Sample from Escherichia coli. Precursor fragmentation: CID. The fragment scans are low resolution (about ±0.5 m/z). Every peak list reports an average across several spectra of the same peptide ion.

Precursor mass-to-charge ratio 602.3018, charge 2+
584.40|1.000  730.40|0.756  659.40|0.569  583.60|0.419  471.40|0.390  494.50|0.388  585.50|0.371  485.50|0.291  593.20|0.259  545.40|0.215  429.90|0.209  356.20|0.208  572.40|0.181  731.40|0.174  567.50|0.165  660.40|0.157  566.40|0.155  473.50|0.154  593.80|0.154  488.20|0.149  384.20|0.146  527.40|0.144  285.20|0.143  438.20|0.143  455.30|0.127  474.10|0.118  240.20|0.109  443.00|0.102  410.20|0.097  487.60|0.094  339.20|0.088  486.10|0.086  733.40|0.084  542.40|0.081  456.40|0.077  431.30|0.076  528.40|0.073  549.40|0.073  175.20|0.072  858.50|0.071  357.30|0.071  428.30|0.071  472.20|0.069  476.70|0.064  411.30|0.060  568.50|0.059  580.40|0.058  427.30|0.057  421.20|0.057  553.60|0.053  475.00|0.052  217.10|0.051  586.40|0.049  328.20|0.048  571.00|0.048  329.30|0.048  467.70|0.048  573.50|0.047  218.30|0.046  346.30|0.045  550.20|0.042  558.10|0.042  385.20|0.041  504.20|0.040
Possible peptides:
* SEEKASTPAQR (0.99)
Intensity explained: 46%
Protein match: Dihydrolipoyllysine-residue succinyltransferase component of 2-oxoglutarate dehydrogenase complex (sucB, P0AFG6)
Location: 91-101
Fragment matches:
584.40|1.000 [?]  730.40|0.756 [y7]  659.40|0.569 [y6]  583.60|0.419 [?]  471.40|0.390 [y4]  494.50|0.388 [y9^2]  585.50|0.371 [?]  485.50|0.291 [?]  593.20|0.259 [parent-18^2]  545.40|0.215 [b5]  429.90|0.209 [y8^2]  356.20|0.208 [y3-18]  572.40|0.181 [y5]  731.40|0.174 [y7 M+1]  567.50|0.165 [?]  660.40|0.157 [y6 M+1]  566.40|0.155 [?]  473.50|0.154 [?]  593.80|0.154 [?]  488.20|0.149 [?]  384.20|0.146 [?]  527.40|0.144 [b5-18]  285.20|0.143 [y2-18]  438.20|0.143 [?]  455.30|0.127 [?]  474.10|0.118 [b4]  240.20|0.109 [?]  443.00|0.102 [?]  410.20|0.097 [?]  487.60|0.094 [?]  339.20|0.088 [?]  486.10|0.086 [?]  733.40|0.084 [b7]  542.40|0.081 [?]  456.40|0.077 [?]  431.30|0.076 [?]  528.40|0.073 [?]  549.40|0.073 [?]  175.20|0.072 [y1]  858.50|0.071 [y8]  357.30|0.071 [?]  428.30|0.071 [?]  472.20|0.069 [y4 M+1]  476.70|0.064 [?]  411.30|0.060 [?]  568.50|0.059 [?]  580.40|0.058 [?]  427.30|0.057 [?]  421.20|0.057 [?]  553.60|0.053 [?]  475.00|0.052 [?]  217.10|0.051 [b2]  586.40|0.049 [?]  328.20|0.048 [b3-18]  571.00|0.048 [?]  329.30|0.048 [?]  467.70|0.048 [?]  573.50|0.047 [y5 M+1]  218.30|0.046 [?]  346.30|0.045 [b3]  550.20|0.042 [?]  558.10|0.042 [?]  385.20|0.041 [?]  504.20|0.040 [?]